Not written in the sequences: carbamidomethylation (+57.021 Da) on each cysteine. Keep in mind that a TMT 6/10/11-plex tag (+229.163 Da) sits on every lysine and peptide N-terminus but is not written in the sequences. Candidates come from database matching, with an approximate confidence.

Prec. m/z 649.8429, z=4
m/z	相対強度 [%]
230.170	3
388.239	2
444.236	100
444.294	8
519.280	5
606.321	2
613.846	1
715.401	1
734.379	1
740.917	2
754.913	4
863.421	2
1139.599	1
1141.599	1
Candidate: SAMPVQQVRPGQPQEQSAVSSR
Certainty: high
Modified residues: only the fixed ones | Matched intensity: 15% | Bond coverage: 8 of 21 | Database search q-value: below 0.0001
Assigned peaks: 230.170: whole tag | 388.239: b2 | 519.280: b3 | 606.321: y6 | 613.846: b9++ | 715.401: b5 | 734.379: y7 | 754.913: b12++ | 863.421: y8

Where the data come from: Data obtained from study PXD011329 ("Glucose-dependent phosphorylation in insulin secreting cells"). The specimen is from Rattus norvegicus. RIPA lysis, TCEP reduction, iodoacetamide alkylation, methanol/chloroform precipitation, trypsin/LysC digestion, TMT10plex labelling and pooling, TiO2 phosphopeptide enrichment; nano RP-LC MS/MS on an LTQ Orbitrap Elite with C18 PepMap columns. Sample conditions: strain: INS-1E; material: cell lysate; medium: Krebs-Ringer bicarbonate HEPES buffer; multiplexed conditions: high glucose 16.7 mM and low glucose 2.5 mM at 5, 30 and 60 min. The protein sample was treated with trypsin for digestion. The instrument used was LTQ Orbitrap Elite.